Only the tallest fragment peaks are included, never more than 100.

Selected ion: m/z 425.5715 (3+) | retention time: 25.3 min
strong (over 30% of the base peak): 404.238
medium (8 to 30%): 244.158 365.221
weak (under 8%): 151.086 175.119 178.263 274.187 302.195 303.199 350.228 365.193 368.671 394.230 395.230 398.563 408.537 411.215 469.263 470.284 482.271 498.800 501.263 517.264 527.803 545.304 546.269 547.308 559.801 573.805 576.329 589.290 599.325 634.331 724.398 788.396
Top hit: RIM[+15.9949]ELEGRVR, probability 0.99
Modifications: oxidation on M3
Formula: C52H95N19O16S
Calculated monoisotopic mass: 1273.6925 Da
Precursor error: +0.1 ppm
Matched intensity: 80%
Cleavages seen: 5 of 9
From protein: Golgi membrane protein 1 (GOLM1, Q8NBJ4)
Neutral mass: 1273.693 Da
Ions assigned: 175.119 -> y1, 244.158 -> y4++, 274.187 -> y2, 365.221 -> y6++, 404.238 -> parent-CH4SO+++, 470.284 -> y4-NH3, 482.271 -> b4-CH4SO, 501.263 -> b8++, 527.803 -> y9-CH4SO++, 546.269 -> b4, 559.801 -> y9++, 599.325 -> y5-NH3, 724.398 -> b6-CH4SO, 788.396 -> b6

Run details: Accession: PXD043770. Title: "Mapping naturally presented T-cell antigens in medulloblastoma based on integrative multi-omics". Source species: Homo sapiens. Sample details: material: brain tumor tissue; clinical group: medulloblastoma; extract: HLA class I immunoprecipitation (W6/32). Data were acquired on peptides that had not been treated with a protease. Setup: Orbitrap Fusion Lumos, CID.